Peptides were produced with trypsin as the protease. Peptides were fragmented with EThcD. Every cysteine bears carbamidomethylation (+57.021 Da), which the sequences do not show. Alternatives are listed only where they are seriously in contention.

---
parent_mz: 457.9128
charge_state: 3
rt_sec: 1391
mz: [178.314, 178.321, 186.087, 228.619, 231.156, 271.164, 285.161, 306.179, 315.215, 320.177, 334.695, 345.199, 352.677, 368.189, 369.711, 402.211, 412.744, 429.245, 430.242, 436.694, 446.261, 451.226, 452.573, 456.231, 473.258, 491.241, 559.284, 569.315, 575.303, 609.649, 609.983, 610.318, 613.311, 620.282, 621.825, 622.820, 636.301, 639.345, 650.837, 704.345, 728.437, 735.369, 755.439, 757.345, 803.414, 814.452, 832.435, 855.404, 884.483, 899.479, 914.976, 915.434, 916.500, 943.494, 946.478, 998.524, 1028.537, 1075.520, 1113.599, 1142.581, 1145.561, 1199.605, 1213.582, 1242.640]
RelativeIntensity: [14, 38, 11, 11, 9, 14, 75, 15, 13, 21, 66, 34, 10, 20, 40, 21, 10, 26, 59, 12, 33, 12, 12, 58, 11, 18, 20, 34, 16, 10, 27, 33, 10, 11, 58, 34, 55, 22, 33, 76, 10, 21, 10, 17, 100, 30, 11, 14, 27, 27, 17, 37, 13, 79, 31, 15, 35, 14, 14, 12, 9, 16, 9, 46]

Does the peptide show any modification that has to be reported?
No, there is none to report.

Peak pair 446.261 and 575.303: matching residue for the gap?
The gap equals 129.042 and corresponds to glutamate (E), which has a residue mass of 129.043.

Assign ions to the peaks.
y(4)+: 446.261
y(5)+: 575.303
y(6)+: 704.345
y(6)++: 352.677
y(7)+: 803.414
y(7)++: 402.211
y(8)+: 916.500
z(4)+: 430.242
z(5)+: 559.284
z(9)+: 1028.537
z(10)+: 1142.581
z(11)+: 1199.605
b(4)+: 456.231
b(4)++: 228.619
b(5)+: 569.315
b(5)++: 285.161
b(6)++: 334.695
b(11)++: 613.311
c(2)+: 231.156
c(3)+: 345.199
c(4)+: 473.258
c(7)+: 814.452
c(8)+: 943.494
c(10)+: 1113.599
c(11)+: 1242.640
c(11)++: 621.825
y(8)-NH3+: 899.479

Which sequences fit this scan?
{"RGNQIVEEAVEK": 0.99}

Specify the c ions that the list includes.
c2, c3, c4, c7, c8, c10 and c11.

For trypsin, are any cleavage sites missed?
1, after R1.

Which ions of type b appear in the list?
b4, b5, b6 and b11.

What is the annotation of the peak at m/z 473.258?
The ion c(4)+ accounts for m/z 473.258: the first 4 residues (RGNQ), charge 1+.